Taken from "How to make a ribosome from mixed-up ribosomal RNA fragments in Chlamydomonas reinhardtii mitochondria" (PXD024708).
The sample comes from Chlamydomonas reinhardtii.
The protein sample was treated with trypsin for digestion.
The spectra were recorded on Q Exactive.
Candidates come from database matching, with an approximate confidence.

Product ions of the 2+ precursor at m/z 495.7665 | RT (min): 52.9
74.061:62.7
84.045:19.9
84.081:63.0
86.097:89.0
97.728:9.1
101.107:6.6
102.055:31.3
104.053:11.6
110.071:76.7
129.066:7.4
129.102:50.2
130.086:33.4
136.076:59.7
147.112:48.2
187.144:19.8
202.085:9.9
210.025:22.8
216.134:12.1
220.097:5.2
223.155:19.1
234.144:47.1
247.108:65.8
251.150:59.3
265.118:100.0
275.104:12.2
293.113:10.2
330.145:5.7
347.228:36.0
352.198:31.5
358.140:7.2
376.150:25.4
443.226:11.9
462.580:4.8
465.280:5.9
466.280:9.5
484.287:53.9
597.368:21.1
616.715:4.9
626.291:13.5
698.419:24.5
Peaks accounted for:
ion	m/z
y1 +K	147.112
y2 +S	234.144
y3 +L	347.228
y4 +H	484.287
y5 +I	597.368
y6 +T	698.419
b2 +EY	293.113
y1-H2O	129.102
y1-NH3	130.086
y2-H2O	216.134
y4-H2O	466.280
b2-H2O	275.104
b3-H2O	376.150
b5-H2O	626.291
a1	102.055
a2	265.118
IH-CO internal	223.155
IH internal	251.150
TIH internal	352.198
TIHL internal	465.280
imm. T	74.061
imm. E-H2O	84.045
imm. K-NH3	84.081
imm. L/I	86.097
imm. K	101.107
imm. H	110.071
imm. Y	136.076
Ranking:
1) EYTIHLSK (prob. 99%)
Mods: none | Formula: C45H71N11O14 | Matched intensity: 85% | Precursor neutral mass: 989.518 Da